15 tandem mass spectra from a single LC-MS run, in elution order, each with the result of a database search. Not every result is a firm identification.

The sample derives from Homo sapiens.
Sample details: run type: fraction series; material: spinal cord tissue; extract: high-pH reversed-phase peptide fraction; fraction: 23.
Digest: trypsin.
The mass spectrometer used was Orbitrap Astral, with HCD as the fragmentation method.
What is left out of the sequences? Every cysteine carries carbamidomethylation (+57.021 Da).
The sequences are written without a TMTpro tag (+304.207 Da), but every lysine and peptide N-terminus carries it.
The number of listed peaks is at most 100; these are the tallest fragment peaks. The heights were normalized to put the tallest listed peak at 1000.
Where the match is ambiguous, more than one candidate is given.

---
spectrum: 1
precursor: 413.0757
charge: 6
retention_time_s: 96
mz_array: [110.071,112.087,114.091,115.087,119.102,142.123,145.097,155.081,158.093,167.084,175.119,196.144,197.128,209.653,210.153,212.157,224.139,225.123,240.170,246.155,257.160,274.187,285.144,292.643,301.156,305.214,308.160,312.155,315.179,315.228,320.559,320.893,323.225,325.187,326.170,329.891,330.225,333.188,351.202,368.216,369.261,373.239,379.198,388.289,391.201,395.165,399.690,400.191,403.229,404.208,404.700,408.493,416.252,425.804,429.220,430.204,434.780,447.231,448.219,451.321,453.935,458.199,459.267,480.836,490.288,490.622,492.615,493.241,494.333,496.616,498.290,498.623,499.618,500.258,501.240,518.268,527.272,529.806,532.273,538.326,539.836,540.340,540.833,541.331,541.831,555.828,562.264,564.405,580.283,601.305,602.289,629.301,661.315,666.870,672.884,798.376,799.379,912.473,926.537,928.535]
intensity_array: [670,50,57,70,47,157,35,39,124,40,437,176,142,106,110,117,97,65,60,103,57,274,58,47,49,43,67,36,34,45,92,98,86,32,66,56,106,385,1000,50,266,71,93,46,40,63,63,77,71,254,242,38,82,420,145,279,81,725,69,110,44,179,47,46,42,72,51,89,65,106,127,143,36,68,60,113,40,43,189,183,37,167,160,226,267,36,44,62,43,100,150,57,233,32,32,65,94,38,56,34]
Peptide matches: unassigned
Precursor neutral mass: 2472.411 Da

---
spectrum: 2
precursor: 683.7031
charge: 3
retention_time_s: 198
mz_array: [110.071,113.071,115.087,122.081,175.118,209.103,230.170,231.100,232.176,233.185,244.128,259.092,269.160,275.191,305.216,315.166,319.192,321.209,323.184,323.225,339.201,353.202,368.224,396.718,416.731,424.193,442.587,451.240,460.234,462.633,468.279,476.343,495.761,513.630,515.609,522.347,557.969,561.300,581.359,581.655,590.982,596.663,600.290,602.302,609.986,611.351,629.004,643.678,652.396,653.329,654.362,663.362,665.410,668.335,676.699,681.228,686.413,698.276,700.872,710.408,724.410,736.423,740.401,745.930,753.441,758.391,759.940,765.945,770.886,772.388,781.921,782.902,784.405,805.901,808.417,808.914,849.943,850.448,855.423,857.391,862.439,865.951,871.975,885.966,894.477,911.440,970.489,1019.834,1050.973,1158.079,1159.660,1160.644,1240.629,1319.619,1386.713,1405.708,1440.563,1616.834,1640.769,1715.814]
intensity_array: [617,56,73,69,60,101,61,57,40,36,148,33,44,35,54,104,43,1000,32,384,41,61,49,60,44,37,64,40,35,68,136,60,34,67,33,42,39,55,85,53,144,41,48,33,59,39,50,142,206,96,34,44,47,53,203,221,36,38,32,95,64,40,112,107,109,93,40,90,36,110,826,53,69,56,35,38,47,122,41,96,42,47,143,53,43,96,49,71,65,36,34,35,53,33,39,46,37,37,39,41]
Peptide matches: unknown
Precursor neutral mass: 2048.087 Da

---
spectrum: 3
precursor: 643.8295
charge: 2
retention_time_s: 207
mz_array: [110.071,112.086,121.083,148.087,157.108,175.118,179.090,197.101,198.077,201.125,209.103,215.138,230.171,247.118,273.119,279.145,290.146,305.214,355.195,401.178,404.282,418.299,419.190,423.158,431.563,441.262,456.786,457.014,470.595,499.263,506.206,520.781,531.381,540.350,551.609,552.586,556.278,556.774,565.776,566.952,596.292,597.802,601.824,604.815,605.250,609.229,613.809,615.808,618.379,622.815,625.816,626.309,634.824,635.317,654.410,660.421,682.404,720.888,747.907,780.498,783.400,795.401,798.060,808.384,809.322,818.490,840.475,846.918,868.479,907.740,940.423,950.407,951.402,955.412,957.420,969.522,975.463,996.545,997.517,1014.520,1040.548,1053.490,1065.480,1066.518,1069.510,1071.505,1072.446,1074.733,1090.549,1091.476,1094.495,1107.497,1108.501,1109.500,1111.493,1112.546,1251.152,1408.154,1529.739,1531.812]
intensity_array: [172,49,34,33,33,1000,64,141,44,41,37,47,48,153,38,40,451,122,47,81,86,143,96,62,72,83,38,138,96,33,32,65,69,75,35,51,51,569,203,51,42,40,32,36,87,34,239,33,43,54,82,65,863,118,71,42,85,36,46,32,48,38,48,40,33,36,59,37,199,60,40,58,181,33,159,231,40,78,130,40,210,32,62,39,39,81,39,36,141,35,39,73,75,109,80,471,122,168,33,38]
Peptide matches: no confident match
Precursor neutral mass: 1285.644 Da

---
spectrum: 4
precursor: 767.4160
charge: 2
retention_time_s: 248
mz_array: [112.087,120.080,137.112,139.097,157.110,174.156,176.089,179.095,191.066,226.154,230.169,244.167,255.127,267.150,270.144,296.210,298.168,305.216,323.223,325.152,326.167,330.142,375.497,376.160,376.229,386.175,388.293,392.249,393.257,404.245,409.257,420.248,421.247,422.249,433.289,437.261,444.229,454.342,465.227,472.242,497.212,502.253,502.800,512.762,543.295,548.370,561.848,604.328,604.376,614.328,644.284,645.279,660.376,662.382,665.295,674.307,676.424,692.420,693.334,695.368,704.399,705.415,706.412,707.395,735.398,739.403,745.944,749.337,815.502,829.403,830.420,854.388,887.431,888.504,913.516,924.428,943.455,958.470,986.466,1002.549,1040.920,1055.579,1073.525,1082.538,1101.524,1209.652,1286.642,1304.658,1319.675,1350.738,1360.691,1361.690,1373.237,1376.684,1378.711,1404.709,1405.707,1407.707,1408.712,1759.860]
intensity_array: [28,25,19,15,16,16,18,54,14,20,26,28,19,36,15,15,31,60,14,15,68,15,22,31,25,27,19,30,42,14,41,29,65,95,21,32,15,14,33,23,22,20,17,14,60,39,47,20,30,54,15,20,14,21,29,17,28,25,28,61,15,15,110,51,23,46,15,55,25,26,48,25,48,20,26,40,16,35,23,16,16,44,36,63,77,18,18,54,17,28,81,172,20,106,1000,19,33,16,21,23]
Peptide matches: unknown
Precursor neutral mass: 1532.817 Da

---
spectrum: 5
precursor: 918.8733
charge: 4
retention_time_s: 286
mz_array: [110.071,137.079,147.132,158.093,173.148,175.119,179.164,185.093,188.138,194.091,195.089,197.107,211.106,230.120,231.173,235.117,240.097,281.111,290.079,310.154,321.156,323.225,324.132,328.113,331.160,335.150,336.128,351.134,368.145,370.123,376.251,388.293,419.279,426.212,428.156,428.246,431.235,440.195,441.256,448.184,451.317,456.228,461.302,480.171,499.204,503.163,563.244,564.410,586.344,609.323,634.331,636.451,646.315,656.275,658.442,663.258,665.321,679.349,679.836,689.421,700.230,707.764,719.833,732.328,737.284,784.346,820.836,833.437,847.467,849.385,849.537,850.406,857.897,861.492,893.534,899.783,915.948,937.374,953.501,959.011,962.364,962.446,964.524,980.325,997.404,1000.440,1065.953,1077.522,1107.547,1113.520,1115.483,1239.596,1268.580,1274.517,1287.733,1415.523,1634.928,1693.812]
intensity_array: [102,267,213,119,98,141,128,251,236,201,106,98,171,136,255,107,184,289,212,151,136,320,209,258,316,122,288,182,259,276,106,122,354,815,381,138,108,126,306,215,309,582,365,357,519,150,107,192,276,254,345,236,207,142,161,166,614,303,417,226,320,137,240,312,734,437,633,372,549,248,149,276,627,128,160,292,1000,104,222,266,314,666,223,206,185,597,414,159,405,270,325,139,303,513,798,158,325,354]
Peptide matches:
1. CPTDCSSRGLCVDGECVCEEPYTGEDCR: 90%
Modified residues: only the fixed ones; Error: -1.2 ppm; Bond coverage: 8 of 27; Protein: Tenascin-R (TNR, Q92752); Position in protein: 235-262; Precursor neutral mass: 3671.464 Da
Fragment annotation:
158.093	y1-NH3
175.119	y1
281.111	y4-H2O(2+)
335.150	y2
499.204	y8(2+)
719.833	b10(2+)
737.284	y6
849.385	b12(2+)
997.404	y8
1268.580	b8
1415.523	y11

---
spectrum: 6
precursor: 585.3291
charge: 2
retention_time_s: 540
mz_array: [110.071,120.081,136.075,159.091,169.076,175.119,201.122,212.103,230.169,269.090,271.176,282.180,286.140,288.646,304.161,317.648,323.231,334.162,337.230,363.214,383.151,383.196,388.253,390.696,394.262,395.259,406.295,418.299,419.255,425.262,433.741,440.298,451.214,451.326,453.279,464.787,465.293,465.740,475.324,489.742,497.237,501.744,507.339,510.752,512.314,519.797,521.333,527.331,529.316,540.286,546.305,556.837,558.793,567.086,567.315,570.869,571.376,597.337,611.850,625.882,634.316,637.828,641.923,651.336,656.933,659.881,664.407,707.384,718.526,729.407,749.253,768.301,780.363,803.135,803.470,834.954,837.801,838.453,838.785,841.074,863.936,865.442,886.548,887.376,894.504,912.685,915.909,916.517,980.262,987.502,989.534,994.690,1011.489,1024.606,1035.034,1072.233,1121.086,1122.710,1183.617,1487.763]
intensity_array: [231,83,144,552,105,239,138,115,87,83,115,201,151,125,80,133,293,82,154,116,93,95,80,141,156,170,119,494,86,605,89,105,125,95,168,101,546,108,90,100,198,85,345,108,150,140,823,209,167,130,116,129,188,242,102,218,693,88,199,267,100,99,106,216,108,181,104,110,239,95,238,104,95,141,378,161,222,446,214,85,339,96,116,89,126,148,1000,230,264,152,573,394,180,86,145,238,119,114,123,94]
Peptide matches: unassigned
Precursor neutral mass: 1168.644 Da

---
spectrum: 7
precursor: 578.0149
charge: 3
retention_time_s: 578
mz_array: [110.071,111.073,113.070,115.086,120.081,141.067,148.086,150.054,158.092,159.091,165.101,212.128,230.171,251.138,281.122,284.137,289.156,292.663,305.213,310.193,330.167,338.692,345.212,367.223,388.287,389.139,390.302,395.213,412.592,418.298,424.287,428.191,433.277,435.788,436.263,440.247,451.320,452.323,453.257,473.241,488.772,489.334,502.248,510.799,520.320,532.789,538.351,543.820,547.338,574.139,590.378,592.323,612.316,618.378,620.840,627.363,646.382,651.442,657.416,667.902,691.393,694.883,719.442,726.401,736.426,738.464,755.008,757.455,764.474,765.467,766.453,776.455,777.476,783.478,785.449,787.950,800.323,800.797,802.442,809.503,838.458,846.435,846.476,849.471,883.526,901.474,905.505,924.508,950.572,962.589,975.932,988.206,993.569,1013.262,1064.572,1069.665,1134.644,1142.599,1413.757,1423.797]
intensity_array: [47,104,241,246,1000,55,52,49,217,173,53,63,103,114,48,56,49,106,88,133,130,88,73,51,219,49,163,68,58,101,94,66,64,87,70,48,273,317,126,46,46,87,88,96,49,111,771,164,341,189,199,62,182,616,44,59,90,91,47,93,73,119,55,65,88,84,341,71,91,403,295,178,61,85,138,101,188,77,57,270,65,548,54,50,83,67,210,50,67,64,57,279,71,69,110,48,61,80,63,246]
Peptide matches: no peptide assigned
Precursor neutral mass: 1731.023 Da

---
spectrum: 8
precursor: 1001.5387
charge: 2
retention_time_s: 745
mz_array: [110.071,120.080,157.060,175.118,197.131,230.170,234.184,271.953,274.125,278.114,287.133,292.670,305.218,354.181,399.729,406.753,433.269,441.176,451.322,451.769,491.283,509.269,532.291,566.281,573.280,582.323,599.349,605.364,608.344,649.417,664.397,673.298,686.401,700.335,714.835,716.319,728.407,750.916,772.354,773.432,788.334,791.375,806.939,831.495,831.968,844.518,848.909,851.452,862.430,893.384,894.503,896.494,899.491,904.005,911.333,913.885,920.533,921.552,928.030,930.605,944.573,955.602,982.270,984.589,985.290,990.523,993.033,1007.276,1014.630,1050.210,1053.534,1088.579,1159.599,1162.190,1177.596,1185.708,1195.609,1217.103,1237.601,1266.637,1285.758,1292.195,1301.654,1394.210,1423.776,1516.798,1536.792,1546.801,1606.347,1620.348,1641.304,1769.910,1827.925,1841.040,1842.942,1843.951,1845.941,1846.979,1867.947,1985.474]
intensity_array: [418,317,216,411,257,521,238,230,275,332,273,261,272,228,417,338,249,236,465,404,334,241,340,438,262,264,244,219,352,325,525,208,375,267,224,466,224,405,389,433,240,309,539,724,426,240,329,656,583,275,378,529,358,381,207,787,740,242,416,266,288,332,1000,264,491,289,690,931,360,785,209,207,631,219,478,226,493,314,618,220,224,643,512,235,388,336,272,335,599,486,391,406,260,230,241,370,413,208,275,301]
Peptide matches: none found
Precursor neutral mass: 2001.063 Da

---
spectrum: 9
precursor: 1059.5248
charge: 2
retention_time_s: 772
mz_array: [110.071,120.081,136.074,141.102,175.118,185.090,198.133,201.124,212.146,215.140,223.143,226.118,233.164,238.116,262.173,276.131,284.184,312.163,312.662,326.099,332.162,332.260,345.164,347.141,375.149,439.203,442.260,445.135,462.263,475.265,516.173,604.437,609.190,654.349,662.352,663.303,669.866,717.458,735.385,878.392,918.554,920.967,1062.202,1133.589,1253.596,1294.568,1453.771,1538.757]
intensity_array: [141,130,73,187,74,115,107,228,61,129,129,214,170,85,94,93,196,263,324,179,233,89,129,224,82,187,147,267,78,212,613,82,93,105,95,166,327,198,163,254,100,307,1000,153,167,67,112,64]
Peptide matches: unknown
Precursor neutral mass: 2117.035 Da

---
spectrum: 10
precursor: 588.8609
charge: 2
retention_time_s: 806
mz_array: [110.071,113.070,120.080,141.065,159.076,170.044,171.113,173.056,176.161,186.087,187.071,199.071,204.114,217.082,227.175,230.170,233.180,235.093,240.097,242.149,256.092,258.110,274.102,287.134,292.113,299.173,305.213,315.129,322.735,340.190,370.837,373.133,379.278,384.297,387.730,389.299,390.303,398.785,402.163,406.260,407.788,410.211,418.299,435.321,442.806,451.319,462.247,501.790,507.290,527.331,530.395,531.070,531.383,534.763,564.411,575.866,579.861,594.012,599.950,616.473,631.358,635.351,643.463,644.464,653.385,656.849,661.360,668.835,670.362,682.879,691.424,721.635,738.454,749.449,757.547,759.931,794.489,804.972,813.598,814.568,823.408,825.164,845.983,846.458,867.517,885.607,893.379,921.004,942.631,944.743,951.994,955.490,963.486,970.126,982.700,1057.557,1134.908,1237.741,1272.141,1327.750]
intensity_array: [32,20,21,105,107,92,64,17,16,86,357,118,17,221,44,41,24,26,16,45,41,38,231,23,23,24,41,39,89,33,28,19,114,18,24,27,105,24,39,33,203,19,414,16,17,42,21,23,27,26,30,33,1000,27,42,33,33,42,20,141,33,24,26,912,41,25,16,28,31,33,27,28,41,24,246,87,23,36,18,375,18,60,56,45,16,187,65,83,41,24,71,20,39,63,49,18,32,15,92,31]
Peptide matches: no peptide assigned
Precursor neutral mass: 1175.707 Da

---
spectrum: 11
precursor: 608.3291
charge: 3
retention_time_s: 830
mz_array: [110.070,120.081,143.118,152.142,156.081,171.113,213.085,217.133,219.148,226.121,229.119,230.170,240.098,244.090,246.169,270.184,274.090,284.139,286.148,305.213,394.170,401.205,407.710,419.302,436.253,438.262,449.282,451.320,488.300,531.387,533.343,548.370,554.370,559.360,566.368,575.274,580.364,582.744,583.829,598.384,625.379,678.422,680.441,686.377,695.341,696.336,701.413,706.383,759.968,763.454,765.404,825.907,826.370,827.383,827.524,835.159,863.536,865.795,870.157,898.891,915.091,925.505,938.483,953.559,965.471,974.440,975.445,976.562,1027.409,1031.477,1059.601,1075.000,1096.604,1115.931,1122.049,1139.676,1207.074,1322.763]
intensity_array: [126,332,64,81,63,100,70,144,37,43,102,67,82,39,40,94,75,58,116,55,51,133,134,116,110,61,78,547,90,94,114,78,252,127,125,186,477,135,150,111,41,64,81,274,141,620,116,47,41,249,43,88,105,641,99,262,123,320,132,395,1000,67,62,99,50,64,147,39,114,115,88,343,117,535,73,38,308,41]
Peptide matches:
1. MMEMFGLVEK: 85%
2. something else: 15%
Modified residues: only the fixed ones; Error: -1.8 ppm; Bond coverage: 7 of 9; Protein: Collagen alpha-1(XIV) chain (COL14A1, Q05707); Position in protein: 1232-1241; Precursor neutral mass: 1821.965 Da
Fragment annotation:
120.081	immonium F
305.213	whole tag
436.253	b1
451.320	y1
580.364	y2
696.336	b3
827.383	b4
974.440	b5
1031.477	b6

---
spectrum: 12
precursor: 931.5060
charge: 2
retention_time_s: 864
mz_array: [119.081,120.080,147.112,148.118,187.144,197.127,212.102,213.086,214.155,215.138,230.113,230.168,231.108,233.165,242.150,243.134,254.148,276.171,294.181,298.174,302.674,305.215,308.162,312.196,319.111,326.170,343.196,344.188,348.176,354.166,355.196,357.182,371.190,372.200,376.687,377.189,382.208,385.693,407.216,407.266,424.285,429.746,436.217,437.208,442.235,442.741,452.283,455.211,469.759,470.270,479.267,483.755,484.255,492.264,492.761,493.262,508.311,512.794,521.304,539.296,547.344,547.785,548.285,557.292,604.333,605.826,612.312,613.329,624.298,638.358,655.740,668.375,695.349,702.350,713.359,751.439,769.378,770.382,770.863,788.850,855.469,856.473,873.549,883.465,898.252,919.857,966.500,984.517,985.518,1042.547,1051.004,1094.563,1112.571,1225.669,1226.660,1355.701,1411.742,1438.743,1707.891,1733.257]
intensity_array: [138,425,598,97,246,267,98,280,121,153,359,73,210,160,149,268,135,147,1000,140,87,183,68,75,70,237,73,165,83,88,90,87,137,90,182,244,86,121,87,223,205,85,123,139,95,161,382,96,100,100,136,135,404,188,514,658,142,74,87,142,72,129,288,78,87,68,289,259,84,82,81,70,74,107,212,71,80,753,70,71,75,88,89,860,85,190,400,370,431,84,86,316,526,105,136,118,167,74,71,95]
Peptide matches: no confident match
Precursor neutral mass: 1860.997 Da

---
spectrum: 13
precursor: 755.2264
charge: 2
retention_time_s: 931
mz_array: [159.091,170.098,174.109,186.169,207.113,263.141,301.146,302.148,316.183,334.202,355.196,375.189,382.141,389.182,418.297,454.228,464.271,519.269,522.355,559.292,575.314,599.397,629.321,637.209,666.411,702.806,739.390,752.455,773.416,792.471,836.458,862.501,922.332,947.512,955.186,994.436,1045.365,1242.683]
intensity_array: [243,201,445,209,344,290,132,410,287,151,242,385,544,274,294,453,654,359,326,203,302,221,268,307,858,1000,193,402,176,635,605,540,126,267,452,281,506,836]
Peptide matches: no peptide assigned
Precursor neutral mass: 1508.438 Da

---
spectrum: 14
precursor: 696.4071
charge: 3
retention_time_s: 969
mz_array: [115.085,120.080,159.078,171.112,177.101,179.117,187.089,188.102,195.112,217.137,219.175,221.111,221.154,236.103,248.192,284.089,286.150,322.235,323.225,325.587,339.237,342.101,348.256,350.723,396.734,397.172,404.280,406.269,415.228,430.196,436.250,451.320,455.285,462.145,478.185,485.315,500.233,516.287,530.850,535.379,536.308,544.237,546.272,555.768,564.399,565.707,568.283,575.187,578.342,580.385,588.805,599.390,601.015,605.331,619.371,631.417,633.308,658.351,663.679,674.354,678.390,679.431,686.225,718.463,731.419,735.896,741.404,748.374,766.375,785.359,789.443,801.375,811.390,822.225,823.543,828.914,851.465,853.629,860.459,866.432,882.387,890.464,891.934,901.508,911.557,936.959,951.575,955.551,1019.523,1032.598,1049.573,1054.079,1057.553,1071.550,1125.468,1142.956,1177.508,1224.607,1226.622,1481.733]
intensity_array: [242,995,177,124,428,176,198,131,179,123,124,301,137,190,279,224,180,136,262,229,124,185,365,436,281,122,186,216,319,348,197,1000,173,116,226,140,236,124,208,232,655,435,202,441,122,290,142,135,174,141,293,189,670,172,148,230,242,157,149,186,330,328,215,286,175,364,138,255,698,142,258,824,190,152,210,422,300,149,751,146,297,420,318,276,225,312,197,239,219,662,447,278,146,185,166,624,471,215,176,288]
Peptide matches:
1. TECALLGFVLDLK: 35%
2. something else: 65%
Precursor neutral mass: 2086.199 Da
Fragment annotation:
120.080	immonium F
406.269	b1
451.320	y1
564.399	y2
679.431	y3
748.374	b4-H2O
766.375	b4
1049.573	b7

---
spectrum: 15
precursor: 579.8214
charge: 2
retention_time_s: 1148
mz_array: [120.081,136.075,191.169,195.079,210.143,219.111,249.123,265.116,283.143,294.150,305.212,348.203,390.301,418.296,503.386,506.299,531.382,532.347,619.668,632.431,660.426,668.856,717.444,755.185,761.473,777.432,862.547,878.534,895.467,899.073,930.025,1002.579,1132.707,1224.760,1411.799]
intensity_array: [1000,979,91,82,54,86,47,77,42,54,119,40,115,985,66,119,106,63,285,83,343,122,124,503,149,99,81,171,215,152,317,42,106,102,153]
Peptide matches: no reliable match
Precursor neutral mass: 1157.628 Da